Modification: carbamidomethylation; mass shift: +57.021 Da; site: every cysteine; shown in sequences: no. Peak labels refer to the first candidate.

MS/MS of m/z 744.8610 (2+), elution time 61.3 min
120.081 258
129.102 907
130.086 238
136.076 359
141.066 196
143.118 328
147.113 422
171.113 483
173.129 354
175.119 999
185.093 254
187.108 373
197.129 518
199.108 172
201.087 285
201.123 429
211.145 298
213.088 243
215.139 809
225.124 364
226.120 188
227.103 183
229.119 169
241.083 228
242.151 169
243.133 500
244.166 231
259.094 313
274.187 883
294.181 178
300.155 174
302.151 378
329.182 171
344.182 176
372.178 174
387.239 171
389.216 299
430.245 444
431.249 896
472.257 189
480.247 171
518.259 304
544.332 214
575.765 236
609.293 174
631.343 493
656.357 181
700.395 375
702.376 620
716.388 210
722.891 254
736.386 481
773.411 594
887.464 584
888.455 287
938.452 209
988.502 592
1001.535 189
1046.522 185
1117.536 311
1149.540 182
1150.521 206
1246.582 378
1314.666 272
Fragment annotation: {"175.119": "y1 +R", "274.187": "y2 +V", "389.216": "y3 +D", "518.259": "y4 +Q(deam)", "631.343": "y5 +L", "702.376": "y6 +A", "773.411": "y7 +A", "887.464": "y8 +N", "988.502": "y9 +T", "1117.536": "y10 +E", "1246.582": "y11 +Q(deam)", "243.133": "b2 +EL", "372.178": "b3 +Q(deam)", "225.124": "b2-H2O", "215.139": "a2", "344.182": "a3"}
Interpretation: ELQ(deam)ETNAALQ(deam)DVR
Conf.: almost certain, 99%
Chemical formula: C61H101N17O26
Calculated mass: 1487.7104 Da
Error: -2.0 ppm
Bonds covered: 11 of 12
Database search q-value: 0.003
Source protein: Cartilage oligomeric matrix protein (COMP, P49747)
Residues: 37-49
Species: Homo sapiens

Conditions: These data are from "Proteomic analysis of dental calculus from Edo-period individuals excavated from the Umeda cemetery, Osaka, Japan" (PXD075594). Origin (species): Homo sapiens. Recorded for this sample: material: dental calculus (archaeological). Proteolytic enzyme: trypsin. For these measurements the instrument was Q Exactive Plus and fragmentation was done by HCD.